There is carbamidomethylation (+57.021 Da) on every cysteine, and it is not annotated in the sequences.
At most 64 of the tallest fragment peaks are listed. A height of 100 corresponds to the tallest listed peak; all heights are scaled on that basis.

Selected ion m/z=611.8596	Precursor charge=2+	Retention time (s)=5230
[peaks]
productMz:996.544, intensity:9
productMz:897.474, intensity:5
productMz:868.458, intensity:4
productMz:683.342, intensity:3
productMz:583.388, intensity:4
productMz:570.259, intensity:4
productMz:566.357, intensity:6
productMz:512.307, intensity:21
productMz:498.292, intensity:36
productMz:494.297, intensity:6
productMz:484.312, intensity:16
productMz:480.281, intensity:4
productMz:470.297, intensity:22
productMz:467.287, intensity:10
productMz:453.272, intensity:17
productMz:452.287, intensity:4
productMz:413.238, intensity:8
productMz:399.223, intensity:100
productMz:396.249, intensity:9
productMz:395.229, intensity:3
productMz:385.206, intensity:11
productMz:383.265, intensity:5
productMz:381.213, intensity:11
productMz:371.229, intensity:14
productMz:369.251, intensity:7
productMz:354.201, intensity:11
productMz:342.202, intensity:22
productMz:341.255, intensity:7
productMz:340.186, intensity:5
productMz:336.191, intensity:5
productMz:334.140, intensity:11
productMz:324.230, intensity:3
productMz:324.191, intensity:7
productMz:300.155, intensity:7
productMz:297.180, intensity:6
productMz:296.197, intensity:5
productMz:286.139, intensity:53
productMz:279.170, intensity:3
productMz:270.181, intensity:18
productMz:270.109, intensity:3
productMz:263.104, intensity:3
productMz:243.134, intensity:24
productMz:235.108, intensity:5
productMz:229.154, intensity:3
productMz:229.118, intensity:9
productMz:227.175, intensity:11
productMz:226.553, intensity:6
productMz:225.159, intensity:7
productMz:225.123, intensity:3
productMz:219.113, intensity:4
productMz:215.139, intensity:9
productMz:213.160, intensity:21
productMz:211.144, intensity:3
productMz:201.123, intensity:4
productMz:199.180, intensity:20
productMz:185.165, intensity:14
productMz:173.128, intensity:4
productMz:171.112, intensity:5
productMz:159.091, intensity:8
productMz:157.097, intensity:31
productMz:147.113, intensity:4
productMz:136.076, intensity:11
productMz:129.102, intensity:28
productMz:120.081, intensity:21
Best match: IIVTLLYEMK, very likely
Modified residues: none; Molecular formula: C58H99N11O15S; Error: +0.3 ppm; Intensity explained: 13%; Backbone bonds with an ion: 5 of 9; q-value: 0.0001; Protein match: Acetyl-CoA acetyltransferase (Ferpe_0219, H9UA27); Organism: Fervidobacterium pennivorans; Observed mass: 1221.705 Da
Ions assigned: y1-H2O 129.102 | a2 199.180 | immonium Y 136.076 | b2 227.175 | y8 996.544 | y7 897.474 | y1 147.113 | y4 570.259 | y5 683.342

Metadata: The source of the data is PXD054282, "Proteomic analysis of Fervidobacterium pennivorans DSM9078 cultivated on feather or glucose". The sample is from Fervidobacterium pennivorans DSM 9078. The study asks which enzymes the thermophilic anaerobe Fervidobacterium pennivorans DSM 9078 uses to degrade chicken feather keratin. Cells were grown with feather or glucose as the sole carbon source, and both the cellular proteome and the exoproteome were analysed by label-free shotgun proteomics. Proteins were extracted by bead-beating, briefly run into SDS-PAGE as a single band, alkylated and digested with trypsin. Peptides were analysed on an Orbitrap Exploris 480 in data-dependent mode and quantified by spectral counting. Proteolysis was carried out with trypsin. What were the spectra measured on? Orbitrap Exploris 480.